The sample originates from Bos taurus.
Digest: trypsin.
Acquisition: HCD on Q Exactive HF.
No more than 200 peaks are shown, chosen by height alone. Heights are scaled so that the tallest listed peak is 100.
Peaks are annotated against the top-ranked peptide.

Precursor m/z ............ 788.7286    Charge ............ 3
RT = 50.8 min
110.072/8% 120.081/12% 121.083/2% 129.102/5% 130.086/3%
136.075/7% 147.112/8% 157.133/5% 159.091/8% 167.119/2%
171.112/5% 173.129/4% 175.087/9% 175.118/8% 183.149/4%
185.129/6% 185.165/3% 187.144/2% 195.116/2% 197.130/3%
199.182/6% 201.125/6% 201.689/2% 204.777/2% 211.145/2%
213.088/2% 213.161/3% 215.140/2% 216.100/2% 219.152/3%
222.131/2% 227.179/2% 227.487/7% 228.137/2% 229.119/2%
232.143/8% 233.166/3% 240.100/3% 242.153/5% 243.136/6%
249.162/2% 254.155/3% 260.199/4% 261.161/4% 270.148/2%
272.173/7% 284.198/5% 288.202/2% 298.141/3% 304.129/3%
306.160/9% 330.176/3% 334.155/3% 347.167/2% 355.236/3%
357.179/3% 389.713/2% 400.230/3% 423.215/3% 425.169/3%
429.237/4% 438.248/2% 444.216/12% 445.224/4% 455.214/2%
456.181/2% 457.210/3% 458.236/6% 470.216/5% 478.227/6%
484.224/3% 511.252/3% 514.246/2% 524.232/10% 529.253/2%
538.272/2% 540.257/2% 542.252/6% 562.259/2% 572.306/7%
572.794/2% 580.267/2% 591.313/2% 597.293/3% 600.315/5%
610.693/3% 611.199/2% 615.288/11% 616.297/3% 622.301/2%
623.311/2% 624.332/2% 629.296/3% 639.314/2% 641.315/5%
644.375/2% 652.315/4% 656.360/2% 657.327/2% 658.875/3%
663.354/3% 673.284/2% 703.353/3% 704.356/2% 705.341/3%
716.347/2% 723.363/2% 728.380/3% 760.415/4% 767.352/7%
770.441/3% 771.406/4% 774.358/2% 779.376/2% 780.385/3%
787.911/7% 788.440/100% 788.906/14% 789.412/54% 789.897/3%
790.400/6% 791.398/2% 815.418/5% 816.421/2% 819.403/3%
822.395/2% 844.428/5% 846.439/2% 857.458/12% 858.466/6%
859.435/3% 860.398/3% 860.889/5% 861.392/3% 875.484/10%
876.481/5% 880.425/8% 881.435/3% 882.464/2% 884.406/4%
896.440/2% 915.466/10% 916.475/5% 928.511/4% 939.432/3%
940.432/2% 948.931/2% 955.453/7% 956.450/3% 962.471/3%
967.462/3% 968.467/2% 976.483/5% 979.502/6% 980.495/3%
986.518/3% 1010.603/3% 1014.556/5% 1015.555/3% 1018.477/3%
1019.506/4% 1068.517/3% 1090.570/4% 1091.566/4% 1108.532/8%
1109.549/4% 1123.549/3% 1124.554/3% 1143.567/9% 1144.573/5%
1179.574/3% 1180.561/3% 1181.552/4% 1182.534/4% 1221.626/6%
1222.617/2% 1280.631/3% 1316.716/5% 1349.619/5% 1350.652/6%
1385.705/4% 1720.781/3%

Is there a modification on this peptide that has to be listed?
No, nothing to report.

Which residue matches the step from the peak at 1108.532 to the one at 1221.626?
A residue mass of 113.084, that of leucine or isoleucine (L/I), matches the observed gap of 113.094.

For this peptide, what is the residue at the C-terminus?
Arginine, i.e. R.

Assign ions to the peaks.
110.072: imm H
120.081: imm F
121.083: imm F M+1
175.118: y1
272.173: y2
458.236: b8++
538.272: y4
600.315: b5
652.315: y5
767.352: y6
844.428: b7
880.425: y7
881.435: y7 M+1
915.466: b8
916.475: b8 M+1
962.471: y8-NH3
979.502: y8
1014.556: b9
1015.555: b9 M+1
1108.532: y9
1143.567: b10
1144.573: b10 M+1
1221.626: y10
1350.652: y11
1385.705: b12

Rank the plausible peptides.
RDVQTPFAVELEVLDNHEPR
How sure: good, 90%
Probably mixed in: LGLALEQNADSQFWSMKPDGR, charge 3, m/z 788.39; its peaks: b2 171.112, b3 284.198, y3 347.167, b4 355.236, y4 444.216, y6 703.353